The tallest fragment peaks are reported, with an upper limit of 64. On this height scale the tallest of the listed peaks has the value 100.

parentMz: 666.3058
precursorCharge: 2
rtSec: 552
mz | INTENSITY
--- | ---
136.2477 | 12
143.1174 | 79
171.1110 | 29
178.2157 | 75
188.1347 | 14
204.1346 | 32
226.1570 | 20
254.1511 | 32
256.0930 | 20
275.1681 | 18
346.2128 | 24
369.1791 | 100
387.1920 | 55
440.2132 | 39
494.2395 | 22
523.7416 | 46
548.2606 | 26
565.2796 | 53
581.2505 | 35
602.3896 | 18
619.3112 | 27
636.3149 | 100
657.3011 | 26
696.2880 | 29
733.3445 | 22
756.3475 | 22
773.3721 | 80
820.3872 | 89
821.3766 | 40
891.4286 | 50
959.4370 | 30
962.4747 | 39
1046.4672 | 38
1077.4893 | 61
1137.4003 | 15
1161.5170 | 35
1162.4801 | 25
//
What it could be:
1. GLDSGEHAATMSR (confidence 99%)
Calculated monoisotopic mass: 1330.5936 Da | Precursor error: +2.6 ppm | Explained intensity: 48% | Backbone bonds with an ion: 7 of 12 | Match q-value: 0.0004 | Neutral mass: 1330.597 Da | Residues whose order the peaks leave open: G1-L2, G5-E6, T10-R13
Peaks accounted for: 143.1174: a2; 171.1110: b2; 387.1920: y7^2+; 494.2395: y4; 523.7416: y10^2+; 548.2606: y5-17; 565.2796: y5; 581.2505: y11^2+; 636.3149: y6; 657.3011: parent-18^2+; 696.2880: b7; 756.3475: y7-17; 773.3721: y7; 959.4370: y9; 1046.4672: y10; 1161.5170: y11

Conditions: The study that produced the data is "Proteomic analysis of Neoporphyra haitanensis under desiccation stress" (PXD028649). Derived from Pyropia haitanensis. The sample: material: thalli; treatment: desiccation to 5% relative water content. Protease for the digest: trypsin. Note that the data were acquired on Orbitrap Fusion Lumos with HCD fragmentation.